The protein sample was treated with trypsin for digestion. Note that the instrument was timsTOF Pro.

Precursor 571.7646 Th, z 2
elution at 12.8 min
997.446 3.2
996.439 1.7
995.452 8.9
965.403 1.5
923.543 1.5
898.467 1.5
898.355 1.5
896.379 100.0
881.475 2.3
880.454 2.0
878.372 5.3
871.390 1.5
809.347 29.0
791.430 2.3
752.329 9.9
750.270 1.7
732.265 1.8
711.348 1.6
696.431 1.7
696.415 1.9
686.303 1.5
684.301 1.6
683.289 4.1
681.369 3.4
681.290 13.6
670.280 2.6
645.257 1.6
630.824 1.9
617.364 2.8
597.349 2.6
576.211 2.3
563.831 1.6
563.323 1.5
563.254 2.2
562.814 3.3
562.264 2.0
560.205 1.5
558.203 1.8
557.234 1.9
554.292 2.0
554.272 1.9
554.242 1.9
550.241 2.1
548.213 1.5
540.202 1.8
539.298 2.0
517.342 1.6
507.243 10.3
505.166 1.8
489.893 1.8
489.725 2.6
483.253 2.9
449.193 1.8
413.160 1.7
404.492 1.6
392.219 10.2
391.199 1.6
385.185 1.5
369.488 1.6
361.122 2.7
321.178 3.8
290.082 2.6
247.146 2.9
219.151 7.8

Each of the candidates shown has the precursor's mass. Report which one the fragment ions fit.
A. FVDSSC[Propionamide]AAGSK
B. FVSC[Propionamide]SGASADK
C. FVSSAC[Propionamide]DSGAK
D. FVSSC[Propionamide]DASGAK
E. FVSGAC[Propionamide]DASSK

Best fit: E

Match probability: 0.99
Peak labels: 219.151 = a2, 247.146 = b2, 290.082 = int C[Propionamide]D, 321.178 = y3, 361.122 = int AC[Propionamide]D, 391.199 = b4, 392.219 = y4, 507.243 = y5, 563.254 = precursor-NH3²⁺, 681.290 = y6, 752.329 = y7, 809.347 = y8, 878.372 = y9-H2O, 896.379 = y9, 995.452 = y10